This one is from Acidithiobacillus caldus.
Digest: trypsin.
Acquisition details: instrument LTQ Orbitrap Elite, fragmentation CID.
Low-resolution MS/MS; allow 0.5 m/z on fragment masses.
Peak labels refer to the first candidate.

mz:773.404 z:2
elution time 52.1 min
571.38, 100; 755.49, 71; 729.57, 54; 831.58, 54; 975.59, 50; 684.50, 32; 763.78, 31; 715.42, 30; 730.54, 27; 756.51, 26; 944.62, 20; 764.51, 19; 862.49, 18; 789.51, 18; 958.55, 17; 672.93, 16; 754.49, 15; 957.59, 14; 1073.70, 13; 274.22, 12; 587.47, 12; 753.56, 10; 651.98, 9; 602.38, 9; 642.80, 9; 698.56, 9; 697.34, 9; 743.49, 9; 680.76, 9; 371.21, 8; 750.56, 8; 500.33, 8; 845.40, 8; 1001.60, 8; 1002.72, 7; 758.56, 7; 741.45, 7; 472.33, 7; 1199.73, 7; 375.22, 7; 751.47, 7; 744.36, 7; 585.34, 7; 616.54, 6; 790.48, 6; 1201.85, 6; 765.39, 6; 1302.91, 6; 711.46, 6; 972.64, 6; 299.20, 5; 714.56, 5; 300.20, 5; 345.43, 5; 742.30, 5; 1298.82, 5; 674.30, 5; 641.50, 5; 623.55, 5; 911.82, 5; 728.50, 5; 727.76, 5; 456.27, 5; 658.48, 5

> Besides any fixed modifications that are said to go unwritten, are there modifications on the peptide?
No, none to report.

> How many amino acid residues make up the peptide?
Number of residues: 13.

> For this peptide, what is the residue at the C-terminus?
Arginine, written R.

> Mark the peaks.
y3 375.22
y5 571.38
y6 684.50
y7 831.58
y8 944.62
y9 1073.70
y10 1201.85
y11 1302.91
y11^2 651.98
b5 602.38
b6 715.42
b7 862.49
b8 975.59
b4-NH3 456.27
b5-NH3 585.34
b6-H2O 697.34
b7-NH3 845.40
b8-H2O 957.59
b8-NH3 958.55
precursor-H2O^2 764.51

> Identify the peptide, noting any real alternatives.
{"NETQEIFIPVAER": "99%"}

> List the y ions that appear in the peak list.
y3, y5, y6, y7, y8, y9, y10 and y11.